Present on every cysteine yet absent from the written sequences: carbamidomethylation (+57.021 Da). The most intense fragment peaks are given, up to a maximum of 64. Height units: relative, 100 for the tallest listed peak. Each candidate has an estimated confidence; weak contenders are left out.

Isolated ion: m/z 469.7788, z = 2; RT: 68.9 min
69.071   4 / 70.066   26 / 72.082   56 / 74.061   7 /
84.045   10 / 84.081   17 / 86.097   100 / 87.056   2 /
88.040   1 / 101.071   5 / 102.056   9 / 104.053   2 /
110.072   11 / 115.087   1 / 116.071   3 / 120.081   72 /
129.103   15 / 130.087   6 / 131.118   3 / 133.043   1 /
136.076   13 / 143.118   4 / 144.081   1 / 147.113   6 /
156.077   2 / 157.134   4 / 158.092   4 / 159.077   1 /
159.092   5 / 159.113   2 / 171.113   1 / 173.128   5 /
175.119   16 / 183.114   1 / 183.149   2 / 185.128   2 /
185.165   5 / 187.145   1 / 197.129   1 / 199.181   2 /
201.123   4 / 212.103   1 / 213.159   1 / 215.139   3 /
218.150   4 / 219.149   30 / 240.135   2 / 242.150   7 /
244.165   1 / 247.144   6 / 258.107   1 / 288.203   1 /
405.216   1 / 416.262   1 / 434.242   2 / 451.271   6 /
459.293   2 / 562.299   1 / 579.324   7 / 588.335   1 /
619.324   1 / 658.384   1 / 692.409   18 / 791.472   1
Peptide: FVLQYLR
Reliability: confident, 99%
Not ruled out: none found
Modifications: none
Formula: C46H71N11O10
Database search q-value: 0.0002
Source protein: Myosin motor domain-containing protein (PANT1444_LOCUS8416, A0A7S0HLT6)
Protein positions: 106-112
Protein's organism: Phaeocystis antarctica
Neutral mass: 937.543 Da
Residues whose order the peaks leave open: none
Fragment annotation:
mz,ion
72.08,imm. V
84.05,imm. Q-NH3
86.10,imm. L/I
101.07,imm. Q
120.08,imm. F
136.08,imm. Y
158.09,y1-NH3
175.12,y1
185.17,VL-CO internal
213.16,VL internal
219.15,a2
242.15,LQ internal
247.14,b2
288.20,y2
405.22,LQY internal
434.24,y3-NH3
451.27,y3
562.30,y4-NH3
579.32,y4
692.41,y5
791.47,y6

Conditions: The origin of the sample is Phaeocystis antarctica. The peptides result from digestion with trypsin. Data acquired on Q Exactive.